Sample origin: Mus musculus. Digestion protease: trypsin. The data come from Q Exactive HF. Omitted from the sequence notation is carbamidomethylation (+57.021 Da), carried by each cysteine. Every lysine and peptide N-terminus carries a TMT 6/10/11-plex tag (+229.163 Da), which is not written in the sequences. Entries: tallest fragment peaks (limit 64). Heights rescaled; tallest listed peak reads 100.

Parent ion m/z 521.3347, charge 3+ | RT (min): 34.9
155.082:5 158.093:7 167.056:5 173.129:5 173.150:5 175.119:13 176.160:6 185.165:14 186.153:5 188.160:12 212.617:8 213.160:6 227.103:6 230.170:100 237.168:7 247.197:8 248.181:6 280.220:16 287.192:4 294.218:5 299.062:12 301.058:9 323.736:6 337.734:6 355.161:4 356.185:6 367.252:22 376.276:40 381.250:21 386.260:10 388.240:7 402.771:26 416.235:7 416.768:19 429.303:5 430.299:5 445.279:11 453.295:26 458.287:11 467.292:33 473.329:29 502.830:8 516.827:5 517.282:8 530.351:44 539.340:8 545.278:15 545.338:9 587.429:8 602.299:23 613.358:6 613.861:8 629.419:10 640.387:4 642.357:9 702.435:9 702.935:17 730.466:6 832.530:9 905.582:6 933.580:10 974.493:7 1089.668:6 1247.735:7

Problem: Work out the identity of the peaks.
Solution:
- 376.276: y1 +K
- 473.329: y2 +P
- 237.168: y2(2+)
- 530.351: y3 +G
- 629.419: y4 +V
- 730.466: y5 +T
- 587.429: b1 +K
- 294.218: b1(2+)
- 337.734: b2(2+) +S
- 381.250: b3(2+) +S
- 832.530: b4 +A
- 416.768: b4(2+)
- 933.580: b5 +T
- 467.292: b5(2+)
- 516.827: b6(2+) +V
- 1089.668: b7 +G
- 545.338: b7(2+)
- 458.287: b5-H2O(2+)
- 905.582: a5
- 230.170: intact tag

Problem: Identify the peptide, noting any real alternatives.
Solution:
1) KSSATVGPK (very strong)

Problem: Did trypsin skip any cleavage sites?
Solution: No cut occurred after K1, so the count is 1.

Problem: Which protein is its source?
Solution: Histone H2AX (H2ax, P27661), residues 120 to 128.